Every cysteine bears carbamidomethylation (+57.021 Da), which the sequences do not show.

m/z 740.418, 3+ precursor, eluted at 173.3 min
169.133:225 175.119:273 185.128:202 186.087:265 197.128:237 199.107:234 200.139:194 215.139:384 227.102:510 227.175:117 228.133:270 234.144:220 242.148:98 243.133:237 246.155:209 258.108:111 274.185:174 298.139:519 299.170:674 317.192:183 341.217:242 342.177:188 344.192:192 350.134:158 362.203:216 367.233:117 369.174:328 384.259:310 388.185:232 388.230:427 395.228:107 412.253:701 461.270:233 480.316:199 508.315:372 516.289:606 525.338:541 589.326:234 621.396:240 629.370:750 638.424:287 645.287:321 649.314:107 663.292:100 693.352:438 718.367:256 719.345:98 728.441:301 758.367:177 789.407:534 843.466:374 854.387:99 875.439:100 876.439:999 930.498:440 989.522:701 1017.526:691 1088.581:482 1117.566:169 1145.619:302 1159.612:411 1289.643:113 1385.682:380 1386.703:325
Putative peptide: LANILIPVPEAASSDVIQAAAR
Conf.: near certain
Alternative assignments: nothing close
Chemical formula: C98H167N27O31
Calculated mass: 2218.2321 Da
Matched intensity: 60%
From protein: Chaperone SurA (surA, Q9I5U3)
Location: 168-189
Precursor neutral mass: 2218.232 Da
Stretches of unproven order: L1-A2, P7-V8, P9-E10
Fragment annotation: 169.133 int(PV-CO); 175.119 y1; 185.128 b2; 186.087 int(AN); 197.128 int(PV); 199.107 int(PE-CO); 200.139 int(NI-CO); 227.102 int(PE); 227.175 int(IL); 228.133 int(NI); 242.148 int(IQ); 246.155 y2; 298.139 int(PEA); 299.170 b3; 317.192 y3; 341.217 int(NIL); 342.177 int(QAAA); 369.174 int(PEAA); 384.259 a4; 388.230 y4; 395.228 b4-NH3; 412.253 b4; 508.315 b5-NH3; 516.289 y5; 525.338 b5; 621.396 b6-NH3; 629.370 y6; 638.424 b6; 693.352 y14++; 728.441 y7; 843.466 y8; 930.498 y9; 1017.526 y10; 1159.612 y12

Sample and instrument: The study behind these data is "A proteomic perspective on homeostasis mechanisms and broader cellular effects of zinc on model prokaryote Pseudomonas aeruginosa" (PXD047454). Species: Pseudomonas aeruginosa PAO1. Sample details: material: cells; medium: M9 minimal medium; time: 16 h (mid-log phase). For digestion, trypsin was used. The instrument in this experiment was Q Exactive.